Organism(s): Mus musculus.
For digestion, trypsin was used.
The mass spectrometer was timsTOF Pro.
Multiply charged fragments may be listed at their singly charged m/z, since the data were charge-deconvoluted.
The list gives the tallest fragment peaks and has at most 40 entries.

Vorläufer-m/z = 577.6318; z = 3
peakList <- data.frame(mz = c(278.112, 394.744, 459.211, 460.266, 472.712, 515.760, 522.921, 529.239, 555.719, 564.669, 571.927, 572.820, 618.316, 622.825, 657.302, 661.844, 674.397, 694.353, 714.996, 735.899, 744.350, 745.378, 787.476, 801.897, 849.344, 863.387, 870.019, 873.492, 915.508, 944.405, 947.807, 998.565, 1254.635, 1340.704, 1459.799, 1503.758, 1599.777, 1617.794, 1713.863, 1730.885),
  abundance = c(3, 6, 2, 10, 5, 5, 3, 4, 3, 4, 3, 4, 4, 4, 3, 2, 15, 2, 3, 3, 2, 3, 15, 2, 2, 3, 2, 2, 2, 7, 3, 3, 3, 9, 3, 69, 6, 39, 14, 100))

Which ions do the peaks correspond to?
460.266 [y3 +WVR], 674.397 [y4 +K(+86.04)], 787.476 [y5 +I], 1340.704 [y10], 1503.758 [y11 +Y], 1617.794 [y12 +N], 944.405 [b8], 472.712 [b8(2+)], 661.844 [y10-H2O(2+)], 1599.777 [y12-H2O], 1730.885 [precursor], 278.112 [int(NY)]

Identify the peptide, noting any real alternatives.
LNYSDHDVIK(+86.04)WVR - probable, 90%

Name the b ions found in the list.
b8.

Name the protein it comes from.
AP-2 complex subunit mu (Ap2m1, P84091), residues 411 to 423.

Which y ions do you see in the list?
y3, y4, y5, y10, y11 and y12.